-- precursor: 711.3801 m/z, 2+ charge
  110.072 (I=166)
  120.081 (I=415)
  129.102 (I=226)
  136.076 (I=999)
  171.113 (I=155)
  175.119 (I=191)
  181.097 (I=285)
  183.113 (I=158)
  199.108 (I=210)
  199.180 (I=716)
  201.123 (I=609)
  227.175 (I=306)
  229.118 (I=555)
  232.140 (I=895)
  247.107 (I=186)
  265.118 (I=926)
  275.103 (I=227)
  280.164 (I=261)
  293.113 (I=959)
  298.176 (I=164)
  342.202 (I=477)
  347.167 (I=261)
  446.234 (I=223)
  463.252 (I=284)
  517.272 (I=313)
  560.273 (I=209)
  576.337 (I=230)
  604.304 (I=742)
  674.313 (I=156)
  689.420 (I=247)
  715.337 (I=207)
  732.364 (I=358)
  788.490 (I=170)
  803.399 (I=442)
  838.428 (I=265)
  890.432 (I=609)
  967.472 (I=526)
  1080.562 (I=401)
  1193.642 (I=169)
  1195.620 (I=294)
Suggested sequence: EVLLEETNSFLK
Match confidence: 0.90
Lower-ranked matches: none close
Monoisotopic mass: 1420.7450 Da
Precursor mass error: +0.5 ppm
Share of listed intensity explained: 24%
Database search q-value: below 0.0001
Protein: Myocardial zonula adherens protein (Myzap, Q3UIJ9)
Assignments:
| m/z | ion |
|---|---|
| 120.08 | Imm-F |
| 129.10 | y1-H2O |
| 201.12 | a2 |
| 229.12 | b2 |
| 342.20 | b3 |
| 838.43 | y7 |
| 967.47 | y8 |
| 1080.56 | y9 |
| 1193.64 | y10 |
Probably co-isolated: EYIPTVFDNYSAQSAVDGR, charge 3, m/z 711.34; its peaks: y1 175.12, y2 232.14, b2 293.11, y3 347.17, y4 446.23, y5 517.27, y6 604.30, y7 732.36, y8 803.40, y9 890.43

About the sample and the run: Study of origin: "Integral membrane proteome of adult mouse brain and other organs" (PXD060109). The sample was prepared from Mus musculus. The sample: genotype: wild type; material: lung; extract: integral membrane fraction (carbonate-extracted); time: adult. Digestion enzyme: trypsin.